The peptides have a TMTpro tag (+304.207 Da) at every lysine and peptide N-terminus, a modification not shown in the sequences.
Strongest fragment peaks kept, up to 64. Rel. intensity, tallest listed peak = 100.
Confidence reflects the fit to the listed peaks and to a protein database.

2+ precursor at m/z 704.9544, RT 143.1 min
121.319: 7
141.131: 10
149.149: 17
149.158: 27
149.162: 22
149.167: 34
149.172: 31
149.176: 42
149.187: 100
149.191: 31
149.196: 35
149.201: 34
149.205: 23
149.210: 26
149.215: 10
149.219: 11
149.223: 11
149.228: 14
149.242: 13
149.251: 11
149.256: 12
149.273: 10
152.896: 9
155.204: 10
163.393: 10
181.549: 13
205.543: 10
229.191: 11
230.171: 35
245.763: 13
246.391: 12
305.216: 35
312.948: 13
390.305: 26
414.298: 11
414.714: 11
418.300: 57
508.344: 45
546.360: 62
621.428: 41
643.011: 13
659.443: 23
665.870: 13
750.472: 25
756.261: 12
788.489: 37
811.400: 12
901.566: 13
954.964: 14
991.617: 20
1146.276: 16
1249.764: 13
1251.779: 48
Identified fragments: [(508.34, "y2 +GK"), (621.43, "y3 +L"), (750.47, "y4 +E"), (991.62, "y6 +QI"), (418.30, "b1 +L"), (546.36, "b2 +Q"), (659.44, "b3 +I"), (788.49, "b4 +E"), (901.57, "b5 +L"), (390.31, "a1"), (305.22, "intact tag")]
Interpretation: LQIELGK - 50%; or LQIEIGK - 50%
Mass alone cannot separate the I and L versions.

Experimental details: Taxon: Mus musculus. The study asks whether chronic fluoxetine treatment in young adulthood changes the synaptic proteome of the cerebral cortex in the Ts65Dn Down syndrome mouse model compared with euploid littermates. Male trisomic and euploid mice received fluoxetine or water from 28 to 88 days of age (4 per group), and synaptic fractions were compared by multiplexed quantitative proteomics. Experimental condition: strain: Ts65Dn x B6C3F1 offspring; material: cerebral cortex synaptic fraction; extract: Triton-insoluble synaptic fraction. The proteins underwent trypsin digestion. The peptides were measured on Orbitrap Fusion.